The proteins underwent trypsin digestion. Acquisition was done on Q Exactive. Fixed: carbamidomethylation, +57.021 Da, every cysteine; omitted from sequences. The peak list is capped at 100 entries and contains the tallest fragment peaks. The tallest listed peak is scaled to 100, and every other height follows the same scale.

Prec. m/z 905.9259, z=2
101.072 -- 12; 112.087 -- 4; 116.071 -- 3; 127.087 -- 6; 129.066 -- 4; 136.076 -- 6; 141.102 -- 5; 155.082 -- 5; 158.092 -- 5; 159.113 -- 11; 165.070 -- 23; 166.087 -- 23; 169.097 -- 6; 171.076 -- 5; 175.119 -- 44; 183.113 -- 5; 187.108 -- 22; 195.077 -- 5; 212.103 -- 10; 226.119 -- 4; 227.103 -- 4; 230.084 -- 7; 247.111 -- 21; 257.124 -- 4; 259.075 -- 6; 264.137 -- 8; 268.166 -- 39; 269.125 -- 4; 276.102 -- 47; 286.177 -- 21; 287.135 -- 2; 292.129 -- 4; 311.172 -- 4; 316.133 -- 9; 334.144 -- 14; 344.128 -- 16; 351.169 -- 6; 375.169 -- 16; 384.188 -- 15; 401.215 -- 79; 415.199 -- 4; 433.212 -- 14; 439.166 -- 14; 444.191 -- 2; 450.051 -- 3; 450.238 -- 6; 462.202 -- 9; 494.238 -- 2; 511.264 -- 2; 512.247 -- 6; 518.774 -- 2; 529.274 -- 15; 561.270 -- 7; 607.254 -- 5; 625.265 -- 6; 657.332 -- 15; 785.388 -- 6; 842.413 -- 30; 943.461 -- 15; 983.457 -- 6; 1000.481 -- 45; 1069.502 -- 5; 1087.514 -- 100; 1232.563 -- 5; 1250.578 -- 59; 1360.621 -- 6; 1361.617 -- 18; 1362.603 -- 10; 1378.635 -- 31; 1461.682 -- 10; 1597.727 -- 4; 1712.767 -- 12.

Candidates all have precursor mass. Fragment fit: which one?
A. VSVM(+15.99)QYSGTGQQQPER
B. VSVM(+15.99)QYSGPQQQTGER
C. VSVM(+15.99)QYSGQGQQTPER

Choice A (VSVM(+15.99)QYSGTGQQQPER). b and y ions matched: 15 for A, 10 for B and 11 for C.

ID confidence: 0.99
Peaks accounted for: 101.072 = Q immonium, 112.087 = R-NH3 immonium, 136.076 = Y immonium, 158.092 = y1-NH3, 159.113 = a2, 169.097 = b2-H2O, 175.119 = y1, 187.108 = b2, 226.119 = internal QP, 227.103 = internal PE, 247.111 = internal VM(+15.99), 257.124 = internal QQ, 264.137 = internal QY-CO, 268.166 = b3-H2O, 276.102 = internal M(+15.99)Q, 286.177 = b3, 287.135 = y2-NH3, 292.129 = internal QY, 316.133 = internal SVM(+15.99)-H2O, 334.144 = internal SVM(+15.99), 375.169 = internal VM(+15.99)Q, 384.188 = y3-NH3, 401.215 = y3, 415.199 = b4-H2O, 433.212 = b4, 439.166 = internal M(+15.99)QY, 462.202 = internal SVM(+15.99)Q, 511.264 = y4-H2O, 512.247 = y4-NH3, 529.274 = y4, 561.270 = b5, 657.332 = y5, 785.388 = y6, 842.413 = y7, 943.461 = y8, 983.457 = y9-NH3, 1000.481 = y9, 1069.502 = y10-H2O, 1087.514 = y10, 1232.563 = y11-H2O, 1250.578 = y11, 1360.621 = y12-H2O, 1361.617 = y12-NH3, 1378.635 = y12, 1461.682 = y13-CH4SO